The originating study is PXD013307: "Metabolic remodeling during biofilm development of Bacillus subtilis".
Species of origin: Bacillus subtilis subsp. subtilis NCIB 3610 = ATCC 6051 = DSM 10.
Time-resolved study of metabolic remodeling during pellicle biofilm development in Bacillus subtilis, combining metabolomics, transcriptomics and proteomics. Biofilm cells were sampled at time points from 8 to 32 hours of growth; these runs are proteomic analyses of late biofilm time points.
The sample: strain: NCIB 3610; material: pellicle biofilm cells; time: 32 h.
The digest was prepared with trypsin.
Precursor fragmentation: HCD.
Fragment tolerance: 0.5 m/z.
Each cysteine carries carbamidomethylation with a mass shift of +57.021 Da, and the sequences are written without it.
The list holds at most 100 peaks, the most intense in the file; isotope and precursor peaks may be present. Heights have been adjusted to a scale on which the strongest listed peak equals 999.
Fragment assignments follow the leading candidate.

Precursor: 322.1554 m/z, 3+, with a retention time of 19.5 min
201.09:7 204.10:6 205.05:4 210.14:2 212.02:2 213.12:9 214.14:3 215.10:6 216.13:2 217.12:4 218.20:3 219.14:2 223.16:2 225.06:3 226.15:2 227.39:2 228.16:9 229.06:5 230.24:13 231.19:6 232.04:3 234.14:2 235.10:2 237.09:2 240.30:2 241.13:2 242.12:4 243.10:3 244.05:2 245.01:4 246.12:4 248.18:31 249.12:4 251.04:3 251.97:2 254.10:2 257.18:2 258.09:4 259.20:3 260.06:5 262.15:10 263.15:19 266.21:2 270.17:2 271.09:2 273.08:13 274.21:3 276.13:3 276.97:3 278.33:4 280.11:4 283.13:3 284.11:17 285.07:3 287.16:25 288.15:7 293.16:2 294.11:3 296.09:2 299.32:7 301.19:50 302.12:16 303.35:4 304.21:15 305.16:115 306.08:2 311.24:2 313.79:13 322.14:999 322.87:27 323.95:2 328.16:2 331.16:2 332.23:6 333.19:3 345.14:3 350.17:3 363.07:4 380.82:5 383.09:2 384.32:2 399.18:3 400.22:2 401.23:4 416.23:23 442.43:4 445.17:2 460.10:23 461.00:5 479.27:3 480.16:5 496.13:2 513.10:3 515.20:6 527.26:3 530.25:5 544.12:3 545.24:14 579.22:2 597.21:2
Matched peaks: y2 = 248.18, y4 = 460.10, y4 M+1 = 461.00
First choice: GFYHPDTK (0.90)
Modifications: none; Chemical formula: C45H61N11O13; Calculated mass: 963.4450 Da; Precursor error: -0.7 ppm; Cleavages seen: 2 of 7; Neutral mass: 963.444 Da